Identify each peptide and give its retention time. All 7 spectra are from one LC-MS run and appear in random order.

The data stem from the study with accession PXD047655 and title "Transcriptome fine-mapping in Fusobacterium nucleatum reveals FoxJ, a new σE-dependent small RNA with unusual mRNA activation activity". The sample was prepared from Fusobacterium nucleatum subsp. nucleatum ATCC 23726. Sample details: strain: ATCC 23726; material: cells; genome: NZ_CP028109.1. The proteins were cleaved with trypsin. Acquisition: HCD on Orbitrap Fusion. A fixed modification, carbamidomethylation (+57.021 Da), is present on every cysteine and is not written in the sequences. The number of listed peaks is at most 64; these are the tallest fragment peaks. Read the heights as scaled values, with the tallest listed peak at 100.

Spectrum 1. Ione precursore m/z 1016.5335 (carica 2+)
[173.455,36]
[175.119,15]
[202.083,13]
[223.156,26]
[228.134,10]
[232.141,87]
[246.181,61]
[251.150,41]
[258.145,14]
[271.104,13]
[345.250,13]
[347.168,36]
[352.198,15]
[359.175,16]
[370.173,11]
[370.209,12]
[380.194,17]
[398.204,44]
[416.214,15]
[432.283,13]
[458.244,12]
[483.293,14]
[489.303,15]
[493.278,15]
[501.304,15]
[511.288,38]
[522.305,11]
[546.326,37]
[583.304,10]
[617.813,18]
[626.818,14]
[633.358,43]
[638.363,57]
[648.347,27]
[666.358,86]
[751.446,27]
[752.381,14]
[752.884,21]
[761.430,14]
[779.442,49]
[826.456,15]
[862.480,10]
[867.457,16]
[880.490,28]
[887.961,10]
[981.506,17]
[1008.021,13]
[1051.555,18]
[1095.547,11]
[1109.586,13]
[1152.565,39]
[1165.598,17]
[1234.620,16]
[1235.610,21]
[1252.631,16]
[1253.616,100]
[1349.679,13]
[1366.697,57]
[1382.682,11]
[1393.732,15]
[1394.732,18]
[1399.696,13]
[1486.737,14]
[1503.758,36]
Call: SGLGTLHLTGNNSFSGGSVVK (good)
Annotation:
[173.455,36] [?]
[175.119,15] [?]
[202.083,13] [internal-NS]
[223.156,26] [internal-LH-CO]
[228.134,10] [internal-GLG]
[232.141,87] [?]
[246.181,61] [y2]
[251.150,41] [internal-LH]
[258.145,14] [b3]
[271.104,13] [?]
[345.250,13] [y3]
[347.168,36] [?]
[352.198,15] [internal-TLH]
[359.175,16] [?]
[370.173,11] [?]
[370.209,12] [?]
[380.194,17] [?]
[398.204,44] [b5-H2O]
[416.214,15] [b5]
[432.283,13] [y4]
[458.244,12] [?]
[483.293,14] [?]
[489.303,15] [y5]
[493.278,15] [?]
[501.304,15] [?]
[511.288,38] [b6-H2O]
[522.305,11] [?]
[546.326,37] [y6]
[583.304,10] [b12^2+]
[617.813,18] [b13-H2O^2+]
[626.818,14] [b13^2+]
[633.358,43] [y7]
[638.363,57] [a7]
[648.347,27] [b7-H2O]
[666.358,86] [b7]
[751.446,27] [a8]
[752.381,14] [y15^2+]
[752.884,21] [y15^2+ M+1]
[761.430,14] [b8-H2O]
[779.442,49] [b8]
[826.456,15] [?]
[862.480,10] [b9-H2O]
[867.457,16] [y9]
[880.490,28] [b9]
[887.961,10] [y18^2+]
[981.506,17] [y10]
[1008.021,13] [parent-NH3^2+]
[1051.555,18] [b11]
[1095.547,11] [y11]
[1109.586,13] [?]
[1152.565,39] [y12]
[1165.598,17] [b12]
[1234.620,16] [b13-H2O]
[1235.610,21] [b13-NH3]
[1252.631,16] [b13]
[1253.616,100] [y13]
[1349.679,13] [y14-NH3]
[1366.697,57] [y14]
[1382.682,11] [b14-NH3]
[1393.732,15] [?]
[1394.732,18] [?]
[1399.696,13] [b14]
[1486.737,14] [b15]
[1503.758,36] [y15]
RT: 79.5 min

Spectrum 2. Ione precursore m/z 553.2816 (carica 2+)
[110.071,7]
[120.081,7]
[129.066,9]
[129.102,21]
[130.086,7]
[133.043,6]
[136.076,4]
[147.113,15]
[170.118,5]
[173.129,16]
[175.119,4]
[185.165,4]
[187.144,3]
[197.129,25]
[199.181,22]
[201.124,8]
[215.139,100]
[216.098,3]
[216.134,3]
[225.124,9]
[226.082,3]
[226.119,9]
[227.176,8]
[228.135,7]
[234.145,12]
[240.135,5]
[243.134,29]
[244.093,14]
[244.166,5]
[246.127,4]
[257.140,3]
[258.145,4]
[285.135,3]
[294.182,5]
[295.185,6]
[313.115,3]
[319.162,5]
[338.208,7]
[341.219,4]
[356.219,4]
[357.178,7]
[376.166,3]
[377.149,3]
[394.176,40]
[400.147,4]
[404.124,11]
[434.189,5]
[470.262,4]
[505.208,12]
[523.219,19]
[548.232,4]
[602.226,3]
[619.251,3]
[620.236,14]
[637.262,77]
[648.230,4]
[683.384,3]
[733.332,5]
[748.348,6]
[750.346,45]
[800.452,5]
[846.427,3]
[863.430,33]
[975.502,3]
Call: EILINECSK (firm)
Annotation:
[110.071,7] [?]
[120.081,7] [?]
[129.066,9] [?]
[129.102,21] [y1-H2O]
[130.086,7] [y1-NH3]
[133.043,6] [Imm-C(cam)]
[136.076,4] [?]
[147.113,15] [y1]
[170.118,5] [?]
[173.129,16] [?]
[175.119,4] [?]
[185.165,4] [?]
[187.144,3] [?]
[197.129,25] [?]
[199.181,22] [internal-IL-CO]
[201.124,8] [?]
[215.139,100] [a2]
[216.098,3] [internal-NE-CO]
[216.134,3] [y2-H2O]
[225.124,9] [b2-H2O]
[226.082,3] [internal-NE-H2O]
[226.119,9] [?]
[227.176,8] [internal-IL]
[228.135,7] [internal-IN]
[234.145,12] [y2]
[240.135,5] [?]
[243.134,29] [b2]
[244.093,14] [internal-NE]
[244.166,5] [?]
[246.127,4] [?]
[257.140,3] [?]
[258.145,4] [?]
[285.135,3] [?]
[294.182,5] [?]
[295.185,6] [?]
[313.115,3] [?]
[319.162,5] [?]
[338.208,7] [b3-H2O]
[341.219,4] [internal-LIN]
[356.219,4] [b3]
[357.178,7] [internal-INE]
[376.166,3] [y3-H2O]
[377.149,3] [y3-NH3]
[394.176,40] [y3]
[400.147,4] [?]
[404.124,11] [internal-NEC]
[434.189,5] [?]
[470.262,4] [internal-LINE]
[505.208,12] [y4-H2O]
[523.219,19] [y4]
[548.232,4] [?]
[602.226,3] [?]
[619.251,3] [y5-H2O]
[620.236,14] [y5-NH3]
[637.262,77] [y5]
[648.230,4] [?]
[683.384,3] [?]
[733.332,5] [?]
[748.348,6] [?]
[750.346,45] [y6]
[800.452,5] [?]
[846.427,3] [?]
[863.430,33] [y7]
[975.502,3] [?]
RT: 53.3 min

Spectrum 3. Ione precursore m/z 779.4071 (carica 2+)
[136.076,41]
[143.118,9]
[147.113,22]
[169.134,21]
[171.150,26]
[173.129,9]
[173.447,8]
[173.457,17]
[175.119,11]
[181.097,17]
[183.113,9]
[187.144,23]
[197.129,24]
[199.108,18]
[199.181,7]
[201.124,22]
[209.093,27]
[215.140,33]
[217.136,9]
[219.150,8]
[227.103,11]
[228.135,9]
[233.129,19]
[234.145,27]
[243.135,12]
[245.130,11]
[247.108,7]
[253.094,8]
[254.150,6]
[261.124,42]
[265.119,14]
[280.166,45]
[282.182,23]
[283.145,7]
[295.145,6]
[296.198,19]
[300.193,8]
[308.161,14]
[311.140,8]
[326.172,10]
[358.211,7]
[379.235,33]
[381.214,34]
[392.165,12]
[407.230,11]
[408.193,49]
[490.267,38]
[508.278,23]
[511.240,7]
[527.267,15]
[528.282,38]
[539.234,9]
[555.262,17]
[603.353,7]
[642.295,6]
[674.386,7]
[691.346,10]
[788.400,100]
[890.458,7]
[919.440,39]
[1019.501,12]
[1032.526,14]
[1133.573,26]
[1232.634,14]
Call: EPVVTIMPYFFSK (firm)
Annotation:
[136.076,41] [Imm-Y]
[143.118,9] [?]
[147.113,22] [y1]
[169.134,21] [?]
[171.150,26] [?]
[173.129,9] [?]
[173.447,8] [?]
[173.457,17] [?]
[175.119,11] [?]
[181.097,17] [?]
[183.113,9] [?]
[187.144,23] [?]
[197.129,24] [?]
[199.108,18] [a2]
[199.181,7] [?]
[201.124,22] [?]
[209.093,27] [b2-H2O]
[215.140,33] [?]
[217.136,9] [?]
[219.150,8] [?]
[227.103,11] [b2]
[228.135,9] [?]
[233.129,19] [?]
[234.145,27] [y2]
[243.135,12] [?]
[245.130,11] [?]
[247.108,7] [?]
[253.094,8] [?]
[254.150,6] [?]
[261.124,42] [?]
[265.119,14] [?]
[280.166,45] [?]
[282.182,23] [internal-VVT-H2O]
[283.145,7] [?]
[295.145,6] [?]
[296.198,19] [internal-PVV]
[300.193,8] [internal-VVT]
[308.161,14] [b3-H2O]
[311.140,8] [?]
[326.172,10] [b3]
[358.211,7] [?]
[379.235,33] [?]
[381.214,34] [y3]
[392.165,12] [internal-MPY]
[407.230,11] [b4-H2O]
[408.193,49] [internal-PYF]
[490.267,38] [?]
[508.278,23] [b5-H2O]
[511.240,7] [?]
[527.267,15] [?]
[528.282,38] [y4]
[539.234,9] [internal-MPYF]
[555.262,17] [internal-PYFF]
[603.353,7] [?]
[642.295,6] [internal-PYFFS]
[674.386,7] [?]
[691.346,10] [y5]
[788.400,100] [y6]
[890.458,7] [?]
[919.440,39] [y7]
[1019.501,12] [?]
[1032.526,14] [y8]
[1133.573,26] [y9]
[1232.634,14] [y10]
RT: 119.8 min

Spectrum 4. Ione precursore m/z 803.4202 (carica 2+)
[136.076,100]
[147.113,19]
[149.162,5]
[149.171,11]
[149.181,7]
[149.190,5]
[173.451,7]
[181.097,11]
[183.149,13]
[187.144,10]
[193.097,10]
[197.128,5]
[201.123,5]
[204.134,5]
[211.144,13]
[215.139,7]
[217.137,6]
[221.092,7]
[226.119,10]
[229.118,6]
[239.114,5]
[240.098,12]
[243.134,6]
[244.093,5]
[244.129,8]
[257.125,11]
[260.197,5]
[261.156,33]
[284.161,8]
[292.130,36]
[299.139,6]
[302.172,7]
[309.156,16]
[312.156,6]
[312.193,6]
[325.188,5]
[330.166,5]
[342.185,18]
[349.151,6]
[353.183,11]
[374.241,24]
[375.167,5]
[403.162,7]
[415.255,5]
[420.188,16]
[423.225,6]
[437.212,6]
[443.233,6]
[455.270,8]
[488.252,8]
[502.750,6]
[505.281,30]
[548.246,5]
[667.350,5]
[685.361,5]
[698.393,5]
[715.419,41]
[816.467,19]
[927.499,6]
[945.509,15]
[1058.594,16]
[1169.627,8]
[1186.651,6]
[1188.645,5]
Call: AGYQQLETPIMLNK (firm)
Annotation:
[136.076,100] [Imm-Y]
[147.113,19] [y1]
[149.162,5] [?]
[149.171,11] [?]
[149.181,7] [?]
[149.190,5] [?]
[173.451,7] [?]
[181.097,11] [?]
[183.149,13] [internal-PI-CO]
[187.144,10] [?]
[193.097,10] [internal-GY-CO]
[197.128,5] [?]
[201.123,5] [?]
[204.134,5] [?]
[211.144,13] [internal-PI]
[215.139,7] [internal-LE-CO]
[217.137,6] [?]
[221.092,7] [internal-GY]
[226.119,10] [?]
[229.118,6] [?]
[239.114,5] [?]
[240.098,12] [?]
[243.134,6] [internal-LE]
[244.093,5] [?]
[244.129,8] [y2-NH3]
[257.125,11] [internal-QQ]
[260.197,5] [?]
[261.156,33] [y2]
[284.161,8] [?]
[292.130,36] [b3]
[299.139,6] [?]
[302.172,7] [?]
[309.156,16] [?]
[312.156,6] [?]
[312.193,6] [internal-TPI]
[325.188,5] [?]
[330.166,5] [?]
[342.185,18] [internal-PIM]
[349.151,6] [internal-GYQ]
[353.183,11] [?]
[374.241,24] [y3]
[375.167,5] [?]
[403.162,7] [b4-NH3]
[415.255,5] [?]
[420.188,16] [b4]
[423.225,6] [?]
[437.212,6] [?]
[443.233,6] [internal-TPIM]
[455.270,8] [internal-PIML]
[488.252,8] [y4-NH3]
[502.750,6] [?]
[505.281,30] [y4]
[548.246,5] [b5]
[667.350,5] [?]
[685.361,5] [?]
[698.393,5] [y6-NH3]
[715.419,41] [y6]
[816.467,19] [y7]
[927.499,6] [y8-H2O]
[945.509,15] [y8]
[1058.594,16] [y9]
[1169.627,8] [y10-NH3]
[1186.651,6] [y10]
[1188.645,5] [?]
RT: 85.5 min

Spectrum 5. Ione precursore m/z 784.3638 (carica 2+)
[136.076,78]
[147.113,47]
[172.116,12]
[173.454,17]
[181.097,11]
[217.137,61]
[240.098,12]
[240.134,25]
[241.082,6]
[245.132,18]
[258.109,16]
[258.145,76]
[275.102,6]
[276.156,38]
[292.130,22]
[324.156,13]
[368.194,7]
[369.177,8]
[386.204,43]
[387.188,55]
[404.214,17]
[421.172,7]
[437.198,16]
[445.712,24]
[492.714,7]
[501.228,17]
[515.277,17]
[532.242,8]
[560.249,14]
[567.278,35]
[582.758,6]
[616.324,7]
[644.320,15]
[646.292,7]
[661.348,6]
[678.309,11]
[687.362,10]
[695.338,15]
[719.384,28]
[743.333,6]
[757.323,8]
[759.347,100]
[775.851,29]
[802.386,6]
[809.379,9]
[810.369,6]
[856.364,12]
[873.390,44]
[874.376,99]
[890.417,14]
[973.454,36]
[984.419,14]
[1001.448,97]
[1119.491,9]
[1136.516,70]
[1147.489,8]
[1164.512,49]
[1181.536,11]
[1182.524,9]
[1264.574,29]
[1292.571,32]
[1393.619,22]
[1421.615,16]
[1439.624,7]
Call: MLNREDNQYQEK (firm)
Annotation:
[136.076,78] [Imm-Y]
[147.113,47] [y1]
[172.116,12] [?]
[173.454,17] [?]
[181.097,11] [?]
[217.137,61] [a2]
[240.098,12] [internal-QE-H2O]
[240.134,25] [?]
[241.082,6] [?]
[245.132,18] [b2]
[258.109,16] [internal-QE]
[258.145,76] [y2-H2O]
[275.102,6] [?]
[276.156,38] [y2]
[292.130,22] [internal-QY]
[324.156,13] [?]
[368.194,7] [?]
[369.177,8] [?]
[386.204,43] [y3-H2O]
[387.188,55] [y3-NH3]
[404.214,17] [y3]
[421.172,7] [internal-YQE]
[437.198,16] [b7^2+]
[445.712,24] [?]
[492.714,7] [b8-NH3^2+]
[501.228,17] [b8^2+]
[515.277,17] [b4]
[532.242,8] [?]
[560.249,14] [?]
[567.278,35] [y4]
[582.758,6] [b9^2+]
[616.324,7] [a5]
[644.320,15] [b5]
[646.292,7] [?]
[661.348,6] [?]
[678.309,11] [y5-NH3]
[687.362,10] [?]
[695.338,15] [y5]
[719.384,28] [?]
[743.333,6] [?]
[757.323,8] [?]
[759.347,100] [b6]
[775.851,29] [parent-NH3^2+]
[802.386,6] [?]
[809.379,9] [y6]
[810.369,6] [?]
[856.364,12] [b7-NH3]
[873.390,44] [b7]
[874.376,99] [?]
[890.417,14] [?]
[973.454,36] [a8]
[984.419,14] [b8-NH3]
[1001.448,97] [b8]
[1119.491,9] [?]
[1136.516,70] [a9]
[1147.489,8] [b9-NH3]
[1164.512,49] [b9]
[1181.536,11] [?]
[1182.524,9] [?]
[1264.574,29] [a10]
[1292.571,32] [b10]
[1393.619,22] [a11]
[1421.615,16] [b11]
[1439.624,7] [?]
RT: 34.2 min

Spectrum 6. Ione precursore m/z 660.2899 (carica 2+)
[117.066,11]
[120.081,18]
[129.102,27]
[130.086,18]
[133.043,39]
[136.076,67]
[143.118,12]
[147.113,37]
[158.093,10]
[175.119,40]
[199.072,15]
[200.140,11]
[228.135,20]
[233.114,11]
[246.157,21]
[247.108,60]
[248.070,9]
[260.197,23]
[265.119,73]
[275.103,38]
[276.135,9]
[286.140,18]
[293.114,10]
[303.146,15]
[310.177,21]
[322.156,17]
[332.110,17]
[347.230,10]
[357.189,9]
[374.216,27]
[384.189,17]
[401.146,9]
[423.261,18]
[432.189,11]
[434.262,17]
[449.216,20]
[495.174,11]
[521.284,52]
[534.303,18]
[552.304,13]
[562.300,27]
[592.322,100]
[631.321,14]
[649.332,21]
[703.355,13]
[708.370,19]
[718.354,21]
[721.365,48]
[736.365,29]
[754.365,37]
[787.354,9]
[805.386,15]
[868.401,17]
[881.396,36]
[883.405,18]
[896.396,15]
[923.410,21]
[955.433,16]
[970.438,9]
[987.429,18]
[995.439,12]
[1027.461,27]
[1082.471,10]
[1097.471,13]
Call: EYGSESDEYIK (good)
Annotation:
[117.066,11] [?]
[120.081,18] [?]
[129.102,27] [y1-H2O]
[130.086,18] [y1-NH3]
[133.043,39] [?]
[136.076,67] [Imm-Y]
[143.118,12] [?]
[147.113,37] [y1]
[158.093,10] [?]
[175.119,40] [?]
[199.072,15] [?]
[200.140,11] [?]
[228.135,20] [?]
[233.114,11] [?]
[246.157,21] [?]
[247.108,60] [?]
[248.070,9] [?]
[260.197,23] [y2]
[265.119,73] [a2]
[275.103,38] [b2-H2O]
[276.135,9] [?]
[286.140,18] [?]
[293.114,10] [b2]
[303.146,15] [?]
[310.177,21] [?]
[322.156,17] [?]
[332.110,17] [internal-ESD]
[347.230,10] [?]
[357.189,9] [?]
[374.216,27] [?]
[384.189,17] [?]
[401.146,9] [?]
[423.261,18] [y3]
[432.189,11] [?]
[434.262,17] [?]
[449.216,20] [?]
[495.174,11] [internal-SDEY]
[521.284,52] [?]
[534.303,18] [?]
[552.304,13] [y4]
[562.300,27] [?]
[592.322,100] [?]
[631.321,14] [?]
[649.332,21] [?]
[703.355,13] [?]
[708.370,19] [?]
[718.354,21] [?]
[721.365,48] [?]
[736.365,29] [?]
[754.365,37] [y6]
[787.354,9] [?]
[805.386,15] [?]
[868.401,17] [?]
[881.396,36] [?]
[883.405,18] [y7]
[896.396,15] [?]
[923.410,21] [?]
[955.433,16] [?]
[970.438,9] [y8]
[987.429,18] [?]
[995.439,12] [?]
[1027.461,27] [y9]
[1082.471,10] [?]
[1097.471,13] [?]
Likely co-fragmented peptide: YREISSCSNCEAFQAR/3 at m/z 659.96, with y1 175.119, y2 246.157, y3 374.216, b3 449.216, y4 521.284, b4 562.300, y5 592.322, b5 649.332, y6 721.365, b6 736.365, y7 881.396, b7 896.396, y8 995.439, y9 1082.471, b9 1097.471
RT: 52.0 min

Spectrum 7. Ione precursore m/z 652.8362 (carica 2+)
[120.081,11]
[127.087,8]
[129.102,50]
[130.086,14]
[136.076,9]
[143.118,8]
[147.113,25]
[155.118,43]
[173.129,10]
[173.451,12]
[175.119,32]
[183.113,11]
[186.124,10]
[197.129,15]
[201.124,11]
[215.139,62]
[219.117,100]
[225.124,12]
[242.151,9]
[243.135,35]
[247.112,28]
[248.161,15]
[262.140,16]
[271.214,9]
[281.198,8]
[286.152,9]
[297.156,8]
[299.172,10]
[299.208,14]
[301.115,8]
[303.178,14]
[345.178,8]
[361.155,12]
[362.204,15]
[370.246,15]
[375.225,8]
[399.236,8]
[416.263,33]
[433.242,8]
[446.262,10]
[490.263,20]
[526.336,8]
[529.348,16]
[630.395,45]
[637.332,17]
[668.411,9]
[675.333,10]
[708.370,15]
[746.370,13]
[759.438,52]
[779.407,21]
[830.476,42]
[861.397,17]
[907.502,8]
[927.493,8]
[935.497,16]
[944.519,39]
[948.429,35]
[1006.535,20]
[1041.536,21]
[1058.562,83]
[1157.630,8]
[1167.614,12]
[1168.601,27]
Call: M(+15.99)VNNAETILQR (firm)
Annotation:
[120.081,11] [?]
[127.087,8] [?]
[129.102,50] [?]
[130.086,14] [?]
[136.076,9] [?]
[143.118,8] [?]
[147.113,25] [?]
[155.118,43] [?]
[173.129,10] [?]
[173.451,12] [?]
[175.119,32] [y1]
[183.113,11] [b2-CH4SO]
[186.124,10] [?]
[197.129,15] [internal-TI-H2O]
[201.124,11] [?]
[215.139,62] [internal-TI]
[219.117,100] [a2]
[225.124,12] [?]
[242.151,9] [internal-LQ]
[243.135,35] [?]
[247.112,28] [b2]
[248.161,15] [?]
[262.140,16] [?]
[271.214,9] [?]
[281.198,8] [?]
[286.152,9] [y2-NH3]
[297.156,8] [b3-CH4SO]
[299.172,10] [?]
[299.208,14] [?]
[301.115,8] [?]
[303.178,14] [y2]
[345.178,8] [?]
[361.155,12] [b3]
[362.204,15] [?]
[370.246,15] [?]
[375.225,8] [?]
[399.236,8] [y3-NH3]
[416.263,33] [y3]
[433.242,8] [?]
[446.262,10] [?]
[490.263,20] [?]
[526.336,8] [?]
[529.348,16] [y4]
[630.395,45] [y5]
[637.332,17] [?]
[668.411,9] [?]
[675.333,10] [?]
[708.370,15] [?]
[746.370,13] [?]
[759.438,52] [y6]
[779.407,21] [?]
[830.476,42] [y7]
[861.397,17] [?]
[907.502,8] [?]
[927.493,8] [y8-NH3]
[935.497,16] [?]
[944.519,39] [y8]
[948.429,35] [?]
[1006.535,20] [?]
[1041.536,21] [y9-NH3]
[1058.562,83] [y9]
[1157.630,8] [y10]
[1167.614,12] [?]
[1168.601,27] [?]
Likely co-fragmented peptide: KGIAGVAAFGANTK/2 at m/z 652.87, with y1 147.113, b2 186.124, y2 248.161, b3 299.208, y3 362.204, b4 370.246, y4 433.242, y5 490.263, b6 526.336, y6 637.332, b8 668.411, y7 708.370, y8 779.407, y10 935.497, y11 1006.535
RT: 60.5 min